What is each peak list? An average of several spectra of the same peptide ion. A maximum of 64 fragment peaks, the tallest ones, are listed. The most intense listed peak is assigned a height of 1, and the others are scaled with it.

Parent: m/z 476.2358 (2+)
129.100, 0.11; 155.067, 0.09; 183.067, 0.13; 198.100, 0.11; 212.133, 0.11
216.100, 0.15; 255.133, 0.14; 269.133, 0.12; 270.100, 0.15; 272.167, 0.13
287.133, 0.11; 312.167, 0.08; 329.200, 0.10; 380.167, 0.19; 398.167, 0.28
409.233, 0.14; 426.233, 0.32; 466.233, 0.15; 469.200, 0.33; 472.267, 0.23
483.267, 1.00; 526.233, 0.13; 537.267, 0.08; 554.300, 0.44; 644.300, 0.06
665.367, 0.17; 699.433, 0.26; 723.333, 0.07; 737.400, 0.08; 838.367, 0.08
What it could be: {"Q(pyro)ASQAGPGPR": "99%"}
Intensity explained: 73%
Bonds covered: 6 of 9
Order not shown by the fragments: Q1-S3, P9-R10
Assignments:
129.100, 0.11 <unknown>; 155.067, 0.09 <unknown>; 183.067, 0.13 <unknown>; 198.100, 0.11 <unknown>; 212.133, 0.11 <unknown>
216.100, 0.15 <int(SQ)>; 255.133, 0.14 <y2-NH3>; 269.133, 0.12 <y6-NH3^2>; 270.100, 0.15 <b3>; 272.167, 0.13 <y2>
287.133, 0.11 <int(ASQ)>; 312.167, 0.08 <y3-NH3>; 329.200, 0.10 <y3>; 380.167, 0.19 <b4-H2O>; 398.167, 0.28 <b4>
409.233, 0.14 <y4-NH3>; 426.233, 0.32 <y4>; 466.233, 0.15 <y5-NH3>; 469.200, 0.33 <b5>; 472.267, 0.23 <unknown>
483.267, 1.00 <y5>; 526.233, 0.13 <b6>; 537.267, 0.08 <y6-NH3>; 554.300, 0.44 <y6>; 644.300, 0.06 <unknown>
665.367, 0.17 <unknown>; 699.433, 0.26 <unknown>; 723.333, 0.07 <unknown>; 737.400, 0.08 <unknown>; 838.367, 0.08 <unknown>

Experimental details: The sample under study is from Rattus norvegicus. Fragmentation method: CID.